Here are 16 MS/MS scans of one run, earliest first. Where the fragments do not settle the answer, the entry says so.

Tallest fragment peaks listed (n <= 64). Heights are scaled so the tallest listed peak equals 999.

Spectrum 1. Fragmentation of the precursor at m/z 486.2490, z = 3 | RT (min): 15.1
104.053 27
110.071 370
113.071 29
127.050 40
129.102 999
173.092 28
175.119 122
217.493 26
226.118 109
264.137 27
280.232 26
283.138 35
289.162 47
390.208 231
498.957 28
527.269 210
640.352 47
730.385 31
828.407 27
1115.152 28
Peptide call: GDKKAEGMLHTNR
Certainty: 75%
Could also be: none found
Fragment ions: 104.053 immonium M, 110.071 immonium H, 175.119 y1+, 264.137 y4++, 283.138 b3-H2O+, 289.162 y2+, 390.208 y3+, 527.269 y4+, 640.352 y5+, 828.407 y7+

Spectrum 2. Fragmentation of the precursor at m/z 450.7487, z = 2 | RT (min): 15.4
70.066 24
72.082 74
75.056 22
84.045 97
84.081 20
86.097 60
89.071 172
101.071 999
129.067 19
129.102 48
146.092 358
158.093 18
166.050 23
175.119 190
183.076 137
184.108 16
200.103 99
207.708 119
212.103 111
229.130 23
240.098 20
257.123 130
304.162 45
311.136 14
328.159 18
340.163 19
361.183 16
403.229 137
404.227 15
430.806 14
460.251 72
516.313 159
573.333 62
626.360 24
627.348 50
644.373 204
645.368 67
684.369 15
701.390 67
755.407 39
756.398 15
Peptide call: (cam)-AQQIVER
Certainty: 75%
Could also be: none found
Fragment ions: 72.082 immonium V, 84.045 immonium E-H2O, 86.097 immonium L/I, 101.071 a1+, 129.067 b1+, 158.093 y1-NH3+, 175.119 y1+, 229.130 a2+, 240.098 b2-NH3+, 257.123 b2+, 304.162 y2+, 403.229 y3+, 516.313 y4+, 626.360 y5-H2O+, 627.348 y5-NH3+, 644.373 y5+, 755.407 y6-NH3+

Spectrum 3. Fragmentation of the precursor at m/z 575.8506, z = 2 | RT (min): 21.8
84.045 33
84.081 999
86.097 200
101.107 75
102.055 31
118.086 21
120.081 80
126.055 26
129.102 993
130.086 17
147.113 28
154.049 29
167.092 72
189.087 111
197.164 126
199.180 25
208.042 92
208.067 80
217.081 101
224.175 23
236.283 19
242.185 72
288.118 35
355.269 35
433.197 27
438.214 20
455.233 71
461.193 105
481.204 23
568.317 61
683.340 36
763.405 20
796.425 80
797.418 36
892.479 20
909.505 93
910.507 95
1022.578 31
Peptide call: KLILDLH(cam)NK
Certainty: 75%
Could also be: none found
Fragment ions: 84.081 immonium K-NH3, 86.097 immonium L/I, 101.107 a1+, 129.102 y1-H2O+, 130.086 y1-NH3+, 147.113 y1+, 224.175 b2-H2O+, 242.185 b2+, 355.269 b3+, 455.233 y3+, 568.317 y4+, 683.340 y5+, 796.425 y6+, 892.479 y7-NH3+, 909.505 y7+, 910.507 y7+ M+1

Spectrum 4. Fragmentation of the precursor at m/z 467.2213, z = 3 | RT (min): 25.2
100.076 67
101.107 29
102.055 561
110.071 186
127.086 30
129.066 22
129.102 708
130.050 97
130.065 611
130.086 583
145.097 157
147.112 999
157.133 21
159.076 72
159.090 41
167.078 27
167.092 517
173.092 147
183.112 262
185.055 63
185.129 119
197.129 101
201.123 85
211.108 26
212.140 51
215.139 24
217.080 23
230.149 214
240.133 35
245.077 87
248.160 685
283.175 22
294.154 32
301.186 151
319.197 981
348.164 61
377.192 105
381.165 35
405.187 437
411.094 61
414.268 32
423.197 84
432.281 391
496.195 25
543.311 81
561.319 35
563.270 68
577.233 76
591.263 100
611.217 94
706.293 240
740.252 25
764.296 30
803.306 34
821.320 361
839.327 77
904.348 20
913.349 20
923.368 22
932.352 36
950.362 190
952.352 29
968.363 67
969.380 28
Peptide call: EVH(cam)WDDEIATK
Certainty: 60%
Could also be: (cam)-EVHWDDEIATK (confidence 10%)
These differ only in where the modification sits.
Fragment ions (top candidate): 101.107 immonium K, 102.055 a1+, 110.071 immonium H, 129.102 y1-H2O+, 130.086 y1-NH3+, 145.097 internal AT-CO, 147.112 y1+, 157.133 internal IA-CO, 159.090 immonium W, 173.092 internal AT, 185.129 internal IA, 201.123 a2+, 211.108 b2-H2O+, 217.080 internal DE-CO, 230.149 y2-H2O+, 245.077 internal DE, 248.160 y2+, 294.154 internal VH(cam), 301.186 y3-H2O+, 319.197 y3+, 381.165 internal H(cam)W, 405.187 b3-H2O+, 414.268 y4-H2O+, 423.197 b3+, 432.281 y4+, 496.195 internal H(cam)WD, 543.311 y5-H2O+, 561.319 y5+, 591.263 b4-H2O+, 611.217 internal H(cam)WDD, 706.293 b5-H2O+, 821.320 b6-H2O+, 839.327 b6+, 950.362 b7-H2O+, 968.363 b7+

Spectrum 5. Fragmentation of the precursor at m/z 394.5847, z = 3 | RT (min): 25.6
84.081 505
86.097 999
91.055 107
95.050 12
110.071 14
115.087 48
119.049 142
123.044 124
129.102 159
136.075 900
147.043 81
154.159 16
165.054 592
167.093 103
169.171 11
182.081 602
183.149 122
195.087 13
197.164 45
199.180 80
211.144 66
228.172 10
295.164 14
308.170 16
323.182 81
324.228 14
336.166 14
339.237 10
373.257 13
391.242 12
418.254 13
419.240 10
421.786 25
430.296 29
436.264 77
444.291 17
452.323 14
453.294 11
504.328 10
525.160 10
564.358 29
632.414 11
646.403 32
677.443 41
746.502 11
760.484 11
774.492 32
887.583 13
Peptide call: KIH(cam)KPILLY
Certainty: 70%
Could also be: none found
Fragment ions: 84.081 immonium K-NH3, 86.097 immonium L/I, 110.071 immonium H, 136.075 immonium Y, 182.081 y1+, 183.149 internal PI-CO, 211.144 internal PI, 295.164 y2+, 308.170 internal IH(cam), 323.182 internal H(cam)K, 324.228 internal PIL, 339.237 internal KPI, 418.254 b3-H2O+, 419.240 b3-NH3+, 436.264 b3+, 444.291 b7++, 452.323 internal KPIL, 564.358 b4+, 746.502 a6+, 774.492 b6+, 887.583 b7+

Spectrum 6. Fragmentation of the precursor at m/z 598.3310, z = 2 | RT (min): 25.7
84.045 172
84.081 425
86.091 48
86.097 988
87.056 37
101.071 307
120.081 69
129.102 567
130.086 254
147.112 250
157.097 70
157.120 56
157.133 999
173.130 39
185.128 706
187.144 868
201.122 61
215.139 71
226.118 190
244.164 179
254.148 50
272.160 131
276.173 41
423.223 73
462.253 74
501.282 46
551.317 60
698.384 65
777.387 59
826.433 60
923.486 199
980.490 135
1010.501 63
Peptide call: ALSPQFKFEK via the M+1 peak
Certainty: 99%
Could also be: none found
Formula: C57H87N13O15
Share of listed intensity explained: 81%
Backbone bonds with an ion: 7 of 9
Protein: Venom protein (A0A646QCE5)
Position in protein: 199-208
Residues whose order the peaks leave open: A1-L2, F8-E9
Fragment ions: 84.045 immonium E-H2O, 84.081 immonium K-NH3, 86.097 immonium L/I, 101.071 immonium Q, 120.081 immonium F, 129.102 y1-H2O+, 130.086 y1-NH3+, 147.112 y1+, 157.133 a2+, 173.130 internal LS-CO, 185.128 b2+, 201.122 internal LS, 226.118 internal PQ, 244.164 a3+, 254.148 b3-H2O+, 272.160 b3+, 423.223 y3+, 462.253 y7++, 501.282 internal PQFK, 551.317 y4+, 698.384 y5+, 777.387 internal PQFKFE, 826.433 y6+, 923.486 y7+

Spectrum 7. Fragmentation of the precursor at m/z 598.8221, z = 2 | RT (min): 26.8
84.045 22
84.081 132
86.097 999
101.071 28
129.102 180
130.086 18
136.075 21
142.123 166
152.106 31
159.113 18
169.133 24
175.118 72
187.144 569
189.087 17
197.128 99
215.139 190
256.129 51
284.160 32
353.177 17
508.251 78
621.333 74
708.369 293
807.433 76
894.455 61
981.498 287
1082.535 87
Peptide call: ITSSVSLTTMR via the M+1 peak
Certainty: 50%
Could also be: ITSSVSITTMR via the M+1 peak (confidence 50%)
I/L variants: identical fragment masses.
Fragment ions (top candidate): 86.097 immonium L/I, 175.118 y1+, 187.144 a2+, 189.087 internal TS, 197.128 b2-H2O+, 215.139 b2+, 284.160 b3-H2O+, 508.251 y4+, 621.333 y5+, 708.369 y6+, 807.433 y7+, 894.455 y8+, 981.498 y9+, 1082.535 y10+

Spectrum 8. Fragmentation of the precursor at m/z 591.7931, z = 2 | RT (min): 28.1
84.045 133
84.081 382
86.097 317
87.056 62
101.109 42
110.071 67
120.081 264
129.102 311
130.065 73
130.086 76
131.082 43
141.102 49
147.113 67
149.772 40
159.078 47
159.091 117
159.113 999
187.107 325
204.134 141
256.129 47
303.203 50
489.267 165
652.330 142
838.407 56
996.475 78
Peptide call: SVSAWYGE(cam)VK
Certainty: 55%
Could also be: none found
Fragment ions: 84.081 immonium K-NH3, 101.109 immonium K, 129.102 y1-H2O+, 130.086 y1-NH3+, 131.082 internal SA-CO, 147.113 y1+, 159.078 internal SA, 159.091 immonium W, 159.113 a2+, 187.107 b2+, 256.129 b3-H2O+, 489.267 y4+, 652.330 y5+, 838.407 y6+, 996.475 y8+

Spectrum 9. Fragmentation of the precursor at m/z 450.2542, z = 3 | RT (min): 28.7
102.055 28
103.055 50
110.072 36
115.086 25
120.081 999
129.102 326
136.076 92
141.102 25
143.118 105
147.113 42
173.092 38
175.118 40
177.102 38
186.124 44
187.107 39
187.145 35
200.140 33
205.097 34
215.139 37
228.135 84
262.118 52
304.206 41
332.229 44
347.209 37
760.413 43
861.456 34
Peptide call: FGGILTAEDLK(cam)K
Certainty: 65%
Could also be: none found
Fragment ions: 102.055 immonium E, 120.081 immonium F, 129.102 y1-H2O+, 147.113 y1+, 173.092 internal TA, 177.102 a2+, 187.145 internal LT-CO, 205.097 b2+, 215.139 internal LT, 228.135 internal GGI, 262.118 b3+, 332.229 y2+, 760.413 y6+, 861.456 y7+

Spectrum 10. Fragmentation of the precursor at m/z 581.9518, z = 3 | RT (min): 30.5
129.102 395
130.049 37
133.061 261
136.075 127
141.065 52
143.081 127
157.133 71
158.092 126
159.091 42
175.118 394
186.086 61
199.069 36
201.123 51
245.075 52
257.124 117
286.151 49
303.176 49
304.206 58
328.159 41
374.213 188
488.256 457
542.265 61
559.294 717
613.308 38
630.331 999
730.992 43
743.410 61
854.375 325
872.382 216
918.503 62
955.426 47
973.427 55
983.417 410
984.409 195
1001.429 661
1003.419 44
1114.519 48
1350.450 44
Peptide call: (cam)-ELRWDDEIAANAQR
Certainty: 55%
Could also be: ELRWDD(cam)EIAANAQR (confidence 5%); ELRWD(cam)DEIAANAQR (confidence 5%); E(cam)LRWDDEIAANAQR (confidence 5%)
These differ only in where the modification sits.
Fragment ions (top candidate): 143.081 internal AA, 158.092 y1-NH3+, 159.091 immonium W, 175.118 y1+, 186.086 internal AN, 245.075 internal DE, 257.124 internal AAN, 286.151 y2-NH3+, 303.176 y2+, 328.159 internal AANA, 374.213 y3+, 488.256 y4+, 542.265 y5-NH3+, 559.294 y5+, 613.308 y6-NH3+, 630.331 y6+, 743.410 y7+, 854.375 b6-H2O+, 872.382 b6+, 983.417 b7-H2O+, 984.409 b7-NH3+, 1001.429 b7+, 1114.519 b8+

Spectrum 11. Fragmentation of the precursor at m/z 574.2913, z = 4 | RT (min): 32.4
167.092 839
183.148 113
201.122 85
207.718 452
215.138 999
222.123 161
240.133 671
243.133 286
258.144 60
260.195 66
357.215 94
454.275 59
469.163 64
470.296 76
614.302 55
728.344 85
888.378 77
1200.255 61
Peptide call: IEKVEILRDFYC(cam)NC(cam)H(cam)IK
Certainty: 40%
Could also be: none found
Fragment ions: 215.138 a2+, 243.133 b2+, 260.195 y2+, 454.275 y3+, 470.296 b4+, 614.302 y4+, 728.344 y5+, 888.378 y6+

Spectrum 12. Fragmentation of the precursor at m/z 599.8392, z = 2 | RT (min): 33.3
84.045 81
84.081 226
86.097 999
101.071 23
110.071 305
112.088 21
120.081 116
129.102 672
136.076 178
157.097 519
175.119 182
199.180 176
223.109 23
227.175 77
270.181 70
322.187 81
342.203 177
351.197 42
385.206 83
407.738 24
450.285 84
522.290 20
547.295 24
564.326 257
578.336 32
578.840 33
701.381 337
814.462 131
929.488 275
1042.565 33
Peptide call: (carb)-LLDLHNKFR
Certainty: 45%
Could also be: (carb)-ILDIHNKFR (confidence 45%)
I/L variants: identical fragment masses.
Fragment ions (top candidate): 84.081 immonium K-NH3, 86.097 immonium L/I, 110.071 immonium H, 112.088 immonium R-NH3, 120.081 immonium F, 129.102 a1+, 157.097 b1+, 175.119 y1+, 270.181 b2+, 322.187 y2+, 342.203 internal LDL, 351.197 y5++, 385.206 b3+, 407.738 y6++, 450.285 y3+, 547.295 y4-NH3+, 564.326 y4+, 701.381 y5+, 814.462 y6+, 929.488 y7+, 1042.565 y8+

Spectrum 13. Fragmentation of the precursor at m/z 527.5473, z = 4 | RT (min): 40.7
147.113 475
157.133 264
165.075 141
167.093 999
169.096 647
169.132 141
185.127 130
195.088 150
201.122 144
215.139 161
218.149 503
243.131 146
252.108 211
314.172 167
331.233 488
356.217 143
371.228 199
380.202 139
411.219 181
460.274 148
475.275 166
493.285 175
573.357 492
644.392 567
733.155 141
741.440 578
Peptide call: H(cam)GKLPWKDLFSPAIELAK
Certainty: 45%
Could also be: (cam)-HGKLPWKDLFSPAIELAK (confidence 40%)
These differ only in where the modification sits.
Protein: Scol-GGT (A0A646QD69)
Position in protein: 148-165
Fragment ions (top candidate): 147.113 y1+, 157.133 internal AI-CO, 167.093 a1+, 169.096 internal PA, 185.127 internal AI, 201.122 y2-NH3+, 215.139 internal IE-CO, 218.149 y2+, 243.131 internal IE, 252.108 b2+, 314.172 internal AIE, 331.233 y3+, 356.217 internal IEL, 371.228 y7++, 380.202 b3+, 411.219 internal PAIE, 460.274 y4+, 475.275 b4-H2O+, 493.285 b4+, 573.357 y5+, 644.392 y6+, 741.440 y7+

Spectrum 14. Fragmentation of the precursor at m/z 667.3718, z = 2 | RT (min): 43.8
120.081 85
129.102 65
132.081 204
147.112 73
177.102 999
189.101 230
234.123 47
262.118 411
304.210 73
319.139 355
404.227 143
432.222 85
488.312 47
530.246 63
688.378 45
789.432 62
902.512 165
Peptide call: (cam)-FGGILTAEDLIK
Certainty: 75%
Could also be: none found
Fragment ions: 120.081 immonium F, 129.102 y1-H2O+, 147.112 y1+, 177.102 a1+, 234.123 a2+, 262.118 b2+, 319.139 b3+, 404.227 a4+, 432.222 b4+, 488.312 y4+, 688.378 y6+, 789.432 y7+, 902.512 y8+

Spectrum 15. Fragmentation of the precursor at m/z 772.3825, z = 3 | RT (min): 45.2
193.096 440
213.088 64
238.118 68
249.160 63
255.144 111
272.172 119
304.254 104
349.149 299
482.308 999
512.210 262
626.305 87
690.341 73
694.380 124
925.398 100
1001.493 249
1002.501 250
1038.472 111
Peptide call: (cam)-YQYLGENIYIGSYPDPIPR
Certainty: 40%
Could also be: none found
Fragment ions: 193.096 a1+, 255.144 y2-NH3+, 272.172 y2+, 349.149 b2+, 482.308 y4+, 512.210 b3+, 694.380 y6+, 925.398 b7+, 1001.493 y9+, 1002.501 y9+ M+1, 1038.472 b8+

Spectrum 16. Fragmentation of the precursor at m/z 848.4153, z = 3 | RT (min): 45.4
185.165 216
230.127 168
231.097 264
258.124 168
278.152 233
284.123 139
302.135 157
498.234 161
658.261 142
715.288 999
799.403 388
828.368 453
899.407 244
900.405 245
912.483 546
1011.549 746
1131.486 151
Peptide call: unknown

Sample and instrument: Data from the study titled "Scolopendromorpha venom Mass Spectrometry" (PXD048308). Cleavage enzyme: trypsin. Acquired on Q Exactive HF.